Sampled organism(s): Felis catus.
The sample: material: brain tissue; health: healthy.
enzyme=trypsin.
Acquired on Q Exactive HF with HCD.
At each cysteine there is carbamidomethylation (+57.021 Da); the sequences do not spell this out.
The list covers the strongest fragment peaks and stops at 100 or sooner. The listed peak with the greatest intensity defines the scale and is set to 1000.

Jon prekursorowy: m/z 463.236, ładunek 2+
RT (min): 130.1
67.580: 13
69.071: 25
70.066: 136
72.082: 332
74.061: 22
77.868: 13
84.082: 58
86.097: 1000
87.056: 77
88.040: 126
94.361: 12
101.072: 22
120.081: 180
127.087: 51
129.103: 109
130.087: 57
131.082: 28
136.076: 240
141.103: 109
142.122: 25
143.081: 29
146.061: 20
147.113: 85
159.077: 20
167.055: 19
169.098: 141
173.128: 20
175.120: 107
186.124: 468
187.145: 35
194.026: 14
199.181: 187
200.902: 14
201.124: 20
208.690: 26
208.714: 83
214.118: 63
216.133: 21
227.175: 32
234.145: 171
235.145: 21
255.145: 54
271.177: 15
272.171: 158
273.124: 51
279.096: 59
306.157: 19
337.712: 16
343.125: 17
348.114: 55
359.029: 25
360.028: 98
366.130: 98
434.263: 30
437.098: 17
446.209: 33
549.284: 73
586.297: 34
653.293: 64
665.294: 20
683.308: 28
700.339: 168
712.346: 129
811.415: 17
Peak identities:
ion	m/z
y1+	147.113
y2+	234.145
y4+	434.263
y5+	549.284
y6+	712.346
y7+	811.415
b2+	214.118
y1-H2O+	129.103
y1-NH3+	130.087
y2-H2O+	216.133
a1+	87.056
a2+	186.124
internal SI-CO	173.128
internal SI	201.124
internal YD	279.096
internal YDS	366.130
immonium V	72.082
immonium K-NH3	84.082
immonium L/I	86.097
immonium D	88.040
immonium Y	136.076
Hits:
* NVYDSISK [99%]
PTMs: none | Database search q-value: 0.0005 | Order not shown by the fragments: S5-I6